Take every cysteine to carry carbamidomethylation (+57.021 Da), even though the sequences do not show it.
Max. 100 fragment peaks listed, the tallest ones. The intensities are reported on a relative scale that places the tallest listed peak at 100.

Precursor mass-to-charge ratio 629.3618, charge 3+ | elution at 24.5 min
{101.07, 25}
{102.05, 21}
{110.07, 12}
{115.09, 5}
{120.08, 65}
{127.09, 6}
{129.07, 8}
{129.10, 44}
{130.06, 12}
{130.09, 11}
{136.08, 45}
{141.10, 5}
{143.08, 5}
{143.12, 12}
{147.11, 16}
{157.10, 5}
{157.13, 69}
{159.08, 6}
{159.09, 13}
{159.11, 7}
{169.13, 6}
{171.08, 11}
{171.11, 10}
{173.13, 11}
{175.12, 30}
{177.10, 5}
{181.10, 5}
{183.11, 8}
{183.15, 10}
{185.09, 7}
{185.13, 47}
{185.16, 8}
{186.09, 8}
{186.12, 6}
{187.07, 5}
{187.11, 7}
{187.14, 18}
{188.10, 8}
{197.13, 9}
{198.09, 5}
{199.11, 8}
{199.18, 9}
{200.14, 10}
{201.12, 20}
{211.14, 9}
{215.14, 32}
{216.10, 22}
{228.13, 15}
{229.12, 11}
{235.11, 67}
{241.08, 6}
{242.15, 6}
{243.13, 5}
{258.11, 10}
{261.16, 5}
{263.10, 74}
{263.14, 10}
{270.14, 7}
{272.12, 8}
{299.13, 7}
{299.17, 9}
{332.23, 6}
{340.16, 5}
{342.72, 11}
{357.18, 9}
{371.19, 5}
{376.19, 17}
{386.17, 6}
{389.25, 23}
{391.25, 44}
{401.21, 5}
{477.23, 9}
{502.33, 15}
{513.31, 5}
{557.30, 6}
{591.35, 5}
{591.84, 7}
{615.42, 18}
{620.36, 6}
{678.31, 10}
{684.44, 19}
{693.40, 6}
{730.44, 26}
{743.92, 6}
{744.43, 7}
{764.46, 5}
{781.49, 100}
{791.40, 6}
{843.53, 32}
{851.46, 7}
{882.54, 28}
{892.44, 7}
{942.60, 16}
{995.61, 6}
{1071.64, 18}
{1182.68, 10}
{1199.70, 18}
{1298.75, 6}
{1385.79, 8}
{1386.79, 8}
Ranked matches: {"LANTTSVQEVLDLLGGKK": 0.90}
Mods: none
Molecular formula: C82H144N22O28
Calculated mass: 1885.0520 Da
Explained intensity: 34%
Backbone bonds with an ion: 15 of 17
Measured neutral mass: 1885.064 Da
Order not fixed by the main ion series: L1-A2, G16-K17
Fragment assignments:
157.13  a2
185.13  b2
129.10  y1-H2O
843.53  y8
730.44  y7
101.07  imm(Q)
389.25  y4
102.05  imm(E)
1199.70  y11
615.42  y6
1071.64  y10
147.11  y1
942.60  y9
502.33  y5
228.13  internal LGG
130.09  y1-NH3
1182.68  y11-NH3
299.17  b3
357.18  internal VQE
1386.79  y13 iso1
1385.79  y13
591.84  y11-NH3 2+
851.46  y16 2+
744.43  y14 2+ iso1
1298.75  y12
332.23  y3
743.92  y14 2+
693.40  y13 2+
591.35  y11-H2O 2+

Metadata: Digestion enzyme: trypsin. For these measurements the instrument was Q Exactive HF and fragmentation was done by HCD.